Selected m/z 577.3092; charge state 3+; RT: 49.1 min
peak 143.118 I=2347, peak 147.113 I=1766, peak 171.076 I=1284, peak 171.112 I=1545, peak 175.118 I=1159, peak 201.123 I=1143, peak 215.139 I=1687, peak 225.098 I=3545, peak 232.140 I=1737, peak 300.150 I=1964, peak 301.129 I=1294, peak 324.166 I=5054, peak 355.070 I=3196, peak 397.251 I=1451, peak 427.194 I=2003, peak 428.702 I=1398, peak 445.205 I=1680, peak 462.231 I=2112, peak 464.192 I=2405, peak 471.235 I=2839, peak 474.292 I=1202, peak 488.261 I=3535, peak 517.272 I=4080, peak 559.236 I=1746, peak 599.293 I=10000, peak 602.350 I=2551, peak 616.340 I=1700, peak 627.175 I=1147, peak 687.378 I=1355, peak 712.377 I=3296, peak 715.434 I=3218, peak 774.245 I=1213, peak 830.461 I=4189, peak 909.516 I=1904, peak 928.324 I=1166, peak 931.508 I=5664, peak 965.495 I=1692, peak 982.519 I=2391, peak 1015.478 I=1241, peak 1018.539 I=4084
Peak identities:
b_5	599.293
y_8	931.508
b_3	324.166
y_7	830.461
y_9	1018.539
b_2	225.098
b_6	712.377
y_6	715.434
b_4	471.235
y_5	602.350
b_5^2+	300.150
y_1	147.113
b_9	1015.478
y_4	474.292
internal-IS	201.123
Candidates:
  SHVFQISTDLQDLVK, probability 0.99
Error: +0.6 ppm | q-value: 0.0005 | From protein: EMILIN-2 (EMILIN2, Q9BXX0) | Position in protein: 767-781 | Neutral mass: 1728.906 Da | Residues the ladder does not order: S1-H2, D12-V14

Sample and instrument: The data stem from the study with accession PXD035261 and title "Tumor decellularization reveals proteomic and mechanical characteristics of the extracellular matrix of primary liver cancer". Organism(s): Homo sapiens. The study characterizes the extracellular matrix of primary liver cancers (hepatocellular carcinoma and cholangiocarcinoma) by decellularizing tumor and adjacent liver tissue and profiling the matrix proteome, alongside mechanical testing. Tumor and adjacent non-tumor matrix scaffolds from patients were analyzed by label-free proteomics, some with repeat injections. Digestion of the proteins employed trypsin. MS/MS on Orbitrap Fusion Lumos, fragmentation by HCD.